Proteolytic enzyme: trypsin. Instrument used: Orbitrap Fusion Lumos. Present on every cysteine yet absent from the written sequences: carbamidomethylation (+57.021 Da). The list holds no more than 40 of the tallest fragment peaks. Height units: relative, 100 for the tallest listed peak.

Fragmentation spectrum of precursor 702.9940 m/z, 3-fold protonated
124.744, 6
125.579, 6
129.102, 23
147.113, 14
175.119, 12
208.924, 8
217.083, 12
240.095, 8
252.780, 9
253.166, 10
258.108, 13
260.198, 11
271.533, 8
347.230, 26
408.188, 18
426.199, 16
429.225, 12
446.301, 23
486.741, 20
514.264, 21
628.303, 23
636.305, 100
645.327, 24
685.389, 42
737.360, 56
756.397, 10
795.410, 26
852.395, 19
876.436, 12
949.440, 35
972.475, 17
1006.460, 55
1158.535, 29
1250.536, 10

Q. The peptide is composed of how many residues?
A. 18 residues in total.

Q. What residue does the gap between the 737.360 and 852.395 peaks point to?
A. The spacing comes out at 115.035. That corresponds to aspartate (D), residue mass 115.027.

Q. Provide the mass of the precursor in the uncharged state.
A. M = (m/z − 1.00728) × 3 = 2105.960 Da.

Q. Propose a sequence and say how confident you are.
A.
1. LREDNKTDEGPDTPSYNR (99%)

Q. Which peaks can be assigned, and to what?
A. 175.119 y1 | 636.305 y5 | 737.360 y6 | 852.395 y7 | 949.440 y8 | 1006.460 y9 | 1250.536 y11 | 514.264 b4 | 628.303 b5 | 756.397 b6 | 429.225 b7^2+ | 972.475 b8 | 486.741 b8^2+ | 1158.535 b10 | 253.166 b2-NH3 | 217.083 internal TD

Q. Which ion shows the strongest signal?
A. The m/z 636.305 peak is y5, meaning the last 5 residues (PSYNR), charge 1+.

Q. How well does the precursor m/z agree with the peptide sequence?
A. Theoretical m/z = 702.9944, thus error = -0.6 ppm.